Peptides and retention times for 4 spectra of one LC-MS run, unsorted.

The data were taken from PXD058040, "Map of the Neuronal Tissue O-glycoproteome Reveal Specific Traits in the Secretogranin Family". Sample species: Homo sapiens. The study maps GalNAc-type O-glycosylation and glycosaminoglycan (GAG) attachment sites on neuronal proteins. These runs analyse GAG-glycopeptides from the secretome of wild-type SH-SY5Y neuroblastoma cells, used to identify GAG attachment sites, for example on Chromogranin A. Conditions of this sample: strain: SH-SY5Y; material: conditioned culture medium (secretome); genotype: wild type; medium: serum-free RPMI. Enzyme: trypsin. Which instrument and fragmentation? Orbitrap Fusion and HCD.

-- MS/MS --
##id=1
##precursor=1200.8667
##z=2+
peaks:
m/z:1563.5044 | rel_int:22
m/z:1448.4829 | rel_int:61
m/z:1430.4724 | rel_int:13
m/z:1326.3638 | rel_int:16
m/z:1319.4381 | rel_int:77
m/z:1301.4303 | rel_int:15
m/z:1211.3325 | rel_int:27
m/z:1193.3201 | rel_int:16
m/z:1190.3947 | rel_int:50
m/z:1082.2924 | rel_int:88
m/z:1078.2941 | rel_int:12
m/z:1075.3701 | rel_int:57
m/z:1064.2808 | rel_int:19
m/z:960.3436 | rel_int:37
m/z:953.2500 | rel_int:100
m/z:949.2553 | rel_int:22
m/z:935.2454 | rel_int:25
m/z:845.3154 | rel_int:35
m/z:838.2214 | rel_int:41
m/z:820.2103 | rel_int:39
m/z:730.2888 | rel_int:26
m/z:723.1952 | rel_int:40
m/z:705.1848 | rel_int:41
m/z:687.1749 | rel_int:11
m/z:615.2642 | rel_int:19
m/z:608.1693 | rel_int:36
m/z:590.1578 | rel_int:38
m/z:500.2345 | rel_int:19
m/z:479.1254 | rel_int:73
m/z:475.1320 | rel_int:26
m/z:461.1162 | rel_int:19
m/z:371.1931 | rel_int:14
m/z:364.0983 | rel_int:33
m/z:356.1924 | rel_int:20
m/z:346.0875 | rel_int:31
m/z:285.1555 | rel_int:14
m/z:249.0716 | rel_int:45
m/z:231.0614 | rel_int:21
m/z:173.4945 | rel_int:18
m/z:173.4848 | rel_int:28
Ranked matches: {"LAADEDDDDDDEEDDDEDDDD": "confident"}
Peak annotations: 249.0716 -> y2 | 364.0983 -> y3 | 479.1254 -> y4 | 608.1693 -> y5 | 723.1952 -> y6 | 838.2214 -> y7 | 953.2500 -> y8 | 1082.2924 -> y9 | 1211.3325 -> y10 | 1326.3638 -> y11 | 371.1931 -> b4 | 500.2345 -> b5 | 615.2642 -> b6 | 730.2888 -> b7 | 845.3154 -> b8 | 960.3436 -> b9 | 1075.3701 -> b10 | 1190.3947 -> b11 | 1319.4381 -> b12 | 1448.4829 -> b13 | 1563.5044 -> b14 | 231.0614 -> y2-H2O | 346.0875 -> y3-H2O | 461.1162 -> y4-H2O | 590.1578 -> y5-H2O | 705.1848 -> y6-H2O | 820.2103 -> y7-H2O | 935.2454 -> y8-H2O | 1064.2808 -> y9-H2O | 1193.3201 -> y10-H2O | 1301.4303 -> b12-H2O | 1430.4724 -> b13-H2O | 475.1320 -> DEDD internal
tR = 16.6 min

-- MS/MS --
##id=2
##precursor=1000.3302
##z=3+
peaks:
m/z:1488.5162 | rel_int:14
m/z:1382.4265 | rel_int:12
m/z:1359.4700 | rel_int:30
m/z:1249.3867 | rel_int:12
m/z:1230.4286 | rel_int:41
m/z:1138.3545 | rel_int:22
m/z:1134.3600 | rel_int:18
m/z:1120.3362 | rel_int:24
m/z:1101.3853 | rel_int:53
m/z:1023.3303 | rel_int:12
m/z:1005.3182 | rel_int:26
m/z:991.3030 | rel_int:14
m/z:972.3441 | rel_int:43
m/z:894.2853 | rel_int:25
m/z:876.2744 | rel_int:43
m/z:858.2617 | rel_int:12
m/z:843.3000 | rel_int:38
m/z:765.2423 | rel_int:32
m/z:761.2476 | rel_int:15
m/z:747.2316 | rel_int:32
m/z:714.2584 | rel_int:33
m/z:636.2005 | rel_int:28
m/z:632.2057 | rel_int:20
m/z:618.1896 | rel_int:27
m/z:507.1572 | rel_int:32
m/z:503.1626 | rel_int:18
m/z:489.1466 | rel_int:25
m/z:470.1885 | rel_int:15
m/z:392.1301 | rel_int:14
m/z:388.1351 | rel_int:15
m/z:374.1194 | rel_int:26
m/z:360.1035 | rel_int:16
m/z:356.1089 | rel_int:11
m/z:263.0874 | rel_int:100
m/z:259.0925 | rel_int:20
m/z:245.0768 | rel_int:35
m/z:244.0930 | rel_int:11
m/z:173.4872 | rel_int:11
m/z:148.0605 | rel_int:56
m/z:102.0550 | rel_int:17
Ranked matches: {"NEPEDEEEEEEEEDEDEEEEDEDE": "confident"}
Peak annotations: 148.0605 -> y1 | 263.0874 -> y2 | 392.1301 -> y3 | 507.1572 -> y4 | 636.2005 -> y5 | 765.2423 -> y6 | 894.2853 -> y7 | 1023.3303 -> y8 | 1138.3545 -> y9 | 1382.4265 -> y11 | 244.0930 -> b2 | 470.1885 -> b4 | 714.2584 -> b6 | 843.3000 -> b7 | 972.3441 -> b8 | 1101.3853 -> b9 | 1230.4286 -> b10 | 1359.4700 -> b11 | 1488.5162 -> b12 | 245.0768 -> y2-H2O | 374.1194 -> y3-H2O | 489.1466 -> y4-H2O | 618.1896 -> y5-H2O | 747.2316 -> y6-H2O | 876.2744 -> y7-H2O | 1005.3182 -> y8-H2O | 1120.3362 -> y9-H2O | 1249.3867 -> y10-H2O | 259.0925 -> EE internal | 360.1035 -> DED internal | 388.1351 -> EEE internal | 503.1626 -> EDEE internal | 102.0550 -> E immonium
tR = 21.6 min

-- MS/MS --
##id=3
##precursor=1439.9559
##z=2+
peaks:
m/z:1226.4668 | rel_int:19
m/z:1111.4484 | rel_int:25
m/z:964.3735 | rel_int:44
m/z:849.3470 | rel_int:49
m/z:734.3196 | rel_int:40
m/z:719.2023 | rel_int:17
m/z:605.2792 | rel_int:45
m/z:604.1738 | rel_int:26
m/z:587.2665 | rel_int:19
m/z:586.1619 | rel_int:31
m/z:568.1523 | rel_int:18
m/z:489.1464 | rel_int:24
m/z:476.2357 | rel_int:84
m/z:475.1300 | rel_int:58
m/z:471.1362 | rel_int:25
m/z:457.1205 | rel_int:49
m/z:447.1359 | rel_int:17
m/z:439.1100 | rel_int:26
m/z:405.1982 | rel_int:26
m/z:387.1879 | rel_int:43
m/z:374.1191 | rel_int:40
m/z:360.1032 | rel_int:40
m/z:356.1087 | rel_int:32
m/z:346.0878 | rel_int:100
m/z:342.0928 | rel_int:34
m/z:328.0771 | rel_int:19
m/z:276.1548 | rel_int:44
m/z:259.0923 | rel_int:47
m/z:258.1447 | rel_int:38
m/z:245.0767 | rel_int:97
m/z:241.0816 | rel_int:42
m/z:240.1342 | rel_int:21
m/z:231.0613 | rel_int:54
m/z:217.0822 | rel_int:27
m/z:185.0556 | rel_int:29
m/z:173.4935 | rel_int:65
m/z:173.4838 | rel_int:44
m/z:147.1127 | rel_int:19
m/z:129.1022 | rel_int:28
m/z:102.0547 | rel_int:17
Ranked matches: {"DDDEEDDDEDDDDDDFDDEEAEEK": "confident"}
Peak annotations: 147.1127 -> y1 | 276.1548 -> y2 | 405.1982 -> y3 | 476.2357 -> y4 | 605.2792 -> y5 | 734.3196 -> y6 | 849.3470 -> y7 | 964.3735 -> y8 | 1111.4484 -> y9 | 1226.4668 -> y10 | 231.0613 -> b2 | 346.0878 -> b3 | 475.1300 -> b4 | 604.1738 -> b5 | 719.2023 -> b6 | 129.1022 -> y1-H2O | 258.1447 -> y2-H2O | 387.1879 -> y3-H2O | 587.2665 -> y5-H2O | 328.0771 -> b3-H2O | 457.1205 -> b4-H2O | 586.1619 -> b5-H2O | 447.1359 -> a4 | 217.0822 -> DE-CO internal | 241.0816 -> EE-H2O internal | 245.0767 -> DE internal | 259.0923 -> EE internal | 342.0928 -> DDE-H2O internal | 356.1087 -> DEE-H2O internal | 360.1032 -> DDE internal | 374.1191 -> DEE internal | 489.1464 -> DDEE internal | 102.0547 -> E immonium
tR = 21.5 min

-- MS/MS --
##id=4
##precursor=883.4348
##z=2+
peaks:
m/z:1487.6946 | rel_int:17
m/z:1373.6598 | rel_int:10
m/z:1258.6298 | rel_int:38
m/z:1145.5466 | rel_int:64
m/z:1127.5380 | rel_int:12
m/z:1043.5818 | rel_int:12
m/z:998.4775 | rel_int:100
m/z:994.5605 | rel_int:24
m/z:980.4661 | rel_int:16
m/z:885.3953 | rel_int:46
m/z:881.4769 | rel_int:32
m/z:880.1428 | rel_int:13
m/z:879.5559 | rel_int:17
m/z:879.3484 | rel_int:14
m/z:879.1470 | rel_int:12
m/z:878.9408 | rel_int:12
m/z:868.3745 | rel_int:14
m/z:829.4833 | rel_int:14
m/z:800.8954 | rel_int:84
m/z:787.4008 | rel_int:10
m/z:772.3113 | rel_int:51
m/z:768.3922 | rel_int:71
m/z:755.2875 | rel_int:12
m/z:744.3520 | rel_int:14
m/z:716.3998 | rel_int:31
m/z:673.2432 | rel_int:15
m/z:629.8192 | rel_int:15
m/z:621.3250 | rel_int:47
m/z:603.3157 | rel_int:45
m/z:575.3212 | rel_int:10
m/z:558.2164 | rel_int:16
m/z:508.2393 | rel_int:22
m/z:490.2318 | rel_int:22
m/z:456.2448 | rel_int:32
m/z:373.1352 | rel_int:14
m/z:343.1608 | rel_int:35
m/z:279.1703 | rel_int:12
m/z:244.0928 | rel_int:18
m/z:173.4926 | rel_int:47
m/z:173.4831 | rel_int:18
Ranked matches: {"DQEGQDVLLFIDNIF": "confident"}
Peak annotations: 279.1703 -> y2 | 508.2393 -> y4 | 621.3250 -> y5 | 768.3922 -> y6 | 881.4769 -> y7 | 994.5605 -> y8 | 244.0928 -> b2 | 373.1352 -> b3 | 558.2164 -> b5 | 673.2432 -> b6 | 772.3113 -> b7 | 885.3953 -> b8 | 998.4775 -> b9 | 1145.5466 -> b10 | 1258.6298 -> b11 | 1373.6598 -> b12 | 1487.6946 -> b13 | 490.2318 -> y4-H2O | 603.3157 -> y5-H2O | 755.2875 -> b7-NH3 | 868.3745 -> b8-NH3 | 980.4661 -> b9-H2O | 1127.5380 -> b10-H2O | 343.1608 -> QDV internal | 456.2448 -> QDVL internal
tR = 70.1 min